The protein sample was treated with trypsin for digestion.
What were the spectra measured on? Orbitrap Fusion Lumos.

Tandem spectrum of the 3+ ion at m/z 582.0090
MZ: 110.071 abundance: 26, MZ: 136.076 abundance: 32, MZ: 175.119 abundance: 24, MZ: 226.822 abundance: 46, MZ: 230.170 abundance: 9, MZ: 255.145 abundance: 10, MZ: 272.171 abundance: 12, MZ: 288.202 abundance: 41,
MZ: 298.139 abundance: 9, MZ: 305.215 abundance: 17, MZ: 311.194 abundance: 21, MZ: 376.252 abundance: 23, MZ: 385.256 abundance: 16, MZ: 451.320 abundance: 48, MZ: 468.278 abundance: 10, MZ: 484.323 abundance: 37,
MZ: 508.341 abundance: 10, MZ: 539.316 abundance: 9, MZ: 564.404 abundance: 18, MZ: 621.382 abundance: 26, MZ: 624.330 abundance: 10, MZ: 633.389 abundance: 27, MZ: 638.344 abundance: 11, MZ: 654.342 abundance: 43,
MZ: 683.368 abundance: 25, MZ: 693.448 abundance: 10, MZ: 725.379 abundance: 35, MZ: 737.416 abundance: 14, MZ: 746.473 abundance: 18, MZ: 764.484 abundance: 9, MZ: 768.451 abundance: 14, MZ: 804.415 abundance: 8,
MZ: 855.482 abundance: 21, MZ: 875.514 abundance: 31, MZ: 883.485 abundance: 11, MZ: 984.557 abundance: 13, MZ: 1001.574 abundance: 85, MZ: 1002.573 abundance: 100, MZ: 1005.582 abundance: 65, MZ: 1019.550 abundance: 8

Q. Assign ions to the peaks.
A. 451.320 = y1; 564.404 = y2; 693.448 = y3; 764.484 = y4; 468.278 = b1; 683.368 = b3; 883.485 = b5; 746.473 = y4-H2O; 136.076 = Imm-Y; 305.215 = whole tag

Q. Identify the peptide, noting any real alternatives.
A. (tmtpro)-YNTLSPAELK(tmtpro)
Conf.: 99%
Probable second peptide in the scan: (tmtpro)-AYDAYSFHVLPR/3 at m/z 581.64, with 175.119 = y1; 272.171 = y2; 385.256 = y3; 484.323 = y4; 539.316 = b2; 621.382 = y5; 654.342 = b3; 725.379 = b4; 768.451 = y6; 855.482 = y7